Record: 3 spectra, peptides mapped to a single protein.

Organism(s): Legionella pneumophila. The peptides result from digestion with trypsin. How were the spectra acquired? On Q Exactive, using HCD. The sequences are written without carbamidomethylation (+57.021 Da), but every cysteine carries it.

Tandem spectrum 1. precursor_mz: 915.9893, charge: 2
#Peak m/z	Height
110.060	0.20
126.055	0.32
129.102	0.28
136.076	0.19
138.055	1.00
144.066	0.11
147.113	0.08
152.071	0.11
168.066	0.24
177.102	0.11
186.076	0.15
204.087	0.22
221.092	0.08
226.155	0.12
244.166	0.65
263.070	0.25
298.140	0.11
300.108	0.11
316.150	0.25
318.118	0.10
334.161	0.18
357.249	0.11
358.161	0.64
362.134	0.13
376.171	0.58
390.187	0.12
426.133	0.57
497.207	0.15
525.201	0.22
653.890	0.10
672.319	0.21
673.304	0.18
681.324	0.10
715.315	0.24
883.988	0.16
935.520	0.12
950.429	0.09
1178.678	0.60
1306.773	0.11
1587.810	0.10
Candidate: M[Oxidation]DYVKPEAPNVTLLPK
Posterior probability: 99%
Close rivals: none close
Annotation:
147.113  y1
244.166  y2
357.249  y3
1178.678  y11
1306.773  y12
653.890  y12(2+)
263.070  b2
426.133  b3
525.201  b4
950.429  b8
681.324  b12(2+)
1587.810  b14
129.102  y1-H2O
226.155  y2-H2O
362.134  b3-CH4SO
672.319  b12-H2O(2+)
497.207  a4
883.988  prec-CH4SO(2+)
298.140  internal PEA
136.076  immonium Y

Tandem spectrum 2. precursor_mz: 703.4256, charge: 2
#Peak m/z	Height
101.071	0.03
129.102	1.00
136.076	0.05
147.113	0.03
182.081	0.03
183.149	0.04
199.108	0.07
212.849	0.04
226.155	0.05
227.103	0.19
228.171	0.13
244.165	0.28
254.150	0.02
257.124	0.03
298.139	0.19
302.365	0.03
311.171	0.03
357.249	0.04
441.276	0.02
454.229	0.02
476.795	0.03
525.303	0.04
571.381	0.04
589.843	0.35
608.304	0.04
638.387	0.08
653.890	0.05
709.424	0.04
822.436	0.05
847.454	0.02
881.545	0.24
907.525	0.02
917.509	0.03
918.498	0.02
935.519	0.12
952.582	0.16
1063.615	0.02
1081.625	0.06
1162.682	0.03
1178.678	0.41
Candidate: VKPEAPNVTLLPK
Posterior probability: 99%
Close rivals: none close
Annotation:
147.113  y1
244.165  y2
357.249  y3
571.381  y5
881.545  y8
441.276  y8(2+)
952.582  y9
476.795  y9(2+)
1081.625  y10
1178.678  y11
589.843  y11(2+)
653.890  y12(2+)
228.171  b2
525.303  b5
1162.682  b11
129.102  y1-H2O
226.155  y2-H2O
1063.615  y10-H2O
918.498  b9-H2O
199.108  internal PE-CO
227.103  internal PE
298.139  internal PEA
311.171  internal PNV
608.304  internal PEAPNV
638.387  internal PNVTLL

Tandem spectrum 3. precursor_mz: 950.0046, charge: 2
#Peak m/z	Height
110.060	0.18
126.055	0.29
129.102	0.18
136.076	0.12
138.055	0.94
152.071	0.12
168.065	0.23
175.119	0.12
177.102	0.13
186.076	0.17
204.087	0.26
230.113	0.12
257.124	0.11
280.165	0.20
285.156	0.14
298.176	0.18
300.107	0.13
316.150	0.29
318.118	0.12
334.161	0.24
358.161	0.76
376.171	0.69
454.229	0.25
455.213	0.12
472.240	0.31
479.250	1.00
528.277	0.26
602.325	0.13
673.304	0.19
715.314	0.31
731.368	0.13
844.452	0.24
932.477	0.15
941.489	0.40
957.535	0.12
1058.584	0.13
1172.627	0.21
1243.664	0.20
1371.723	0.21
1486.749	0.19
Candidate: KNGIDQANTILEENIAR
Posterior probability: 99%
Close rivals: none close
Annotation:
175.119  y1
602.325  y5
731.368  y6
844.452  y7
957.535  y8
1058.584  y9
1172.627  y10
1243.664  y11
1371.723  y12
1486.749  y13
528.277  b5
941.489  prec-NH3(2+)
285.156  internal NGI

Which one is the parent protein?
DotC (dotC, A0A128XJK1).

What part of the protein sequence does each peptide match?
MDYVKPEAPNVTLLPK (153-168), VKPEAPNVTLLPK (156-168), KNGIDQANTILEENIAR (185-201).

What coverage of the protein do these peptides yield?
33 of its 303 residues (11%).